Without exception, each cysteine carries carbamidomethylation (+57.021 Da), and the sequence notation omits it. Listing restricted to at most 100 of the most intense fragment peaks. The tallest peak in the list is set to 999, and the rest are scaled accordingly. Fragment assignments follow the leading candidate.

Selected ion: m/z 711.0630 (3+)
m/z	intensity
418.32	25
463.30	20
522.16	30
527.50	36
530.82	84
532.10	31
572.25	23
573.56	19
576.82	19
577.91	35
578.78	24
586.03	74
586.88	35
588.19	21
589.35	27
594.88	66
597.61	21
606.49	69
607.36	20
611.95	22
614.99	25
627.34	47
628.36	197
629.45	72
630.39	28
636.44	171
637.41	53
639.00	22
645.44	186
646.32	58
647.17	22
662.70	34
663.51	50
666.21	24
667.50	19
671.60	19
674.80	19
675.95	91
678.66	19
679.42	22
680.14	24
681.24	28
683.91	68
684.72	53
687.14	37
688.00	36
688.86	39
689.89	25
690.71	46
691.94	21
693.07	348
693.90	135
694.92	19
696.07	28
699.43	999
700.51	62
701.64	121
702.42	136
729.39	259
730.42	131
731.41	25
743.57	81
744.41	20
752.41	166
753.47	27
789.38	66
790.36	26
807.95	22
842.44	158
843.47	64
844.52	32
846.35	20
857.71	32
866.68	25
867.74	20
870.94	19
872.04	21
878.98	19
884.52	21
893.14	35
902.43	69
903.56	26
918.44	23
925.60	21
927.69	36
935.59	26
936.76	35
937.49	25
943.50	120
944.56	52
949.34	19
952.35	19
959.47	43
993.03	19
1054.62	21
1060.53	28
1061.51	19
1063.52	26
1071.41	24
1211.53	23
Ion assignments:
  418.32 y4
  628.36 y6
  729.39 y7
  842.44 y8
  943.50 y9
  789.38 b6
  902.43 b7
  959.47 b8
  1060.53 b9
  530.82 b9(2+)
  645.44 b11(2+)
  701.64 b12(2+)
  752.41 b13(2+)
  636.44 b11-H2O(2+)
  693.07 b12-H2O(2+)
  743.57 b13-H2O(2+)
  629.45 y6 iso1
  730.42 y7 iso1
  790.36 b6 iso1
  843.47 y8 iso1
  903.56 b7 iso1
  944.56 y9 iso1
  1061.51 b9 iso1
Putative peptide: RLFDEQLGTQTLTPIASLK (prob. 99%)
Formula: C95H159N25O30 | Calculated mass: 2130.1685 Da | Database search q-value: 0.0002 | Measured neutral mass: 2130.167 Da

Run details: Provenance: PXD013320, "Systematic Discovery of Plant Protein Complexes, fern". The sample analysed here came from Ceratopteris richardii. Sample details: run type: fraction series; material: frond extract; extract: native extract, size exclusion chromatography. The digest was prepared with trypsin. The spectra were recorded on Orbitrap Fusion. Expect fragment mass errors of up to 0.5 m/z.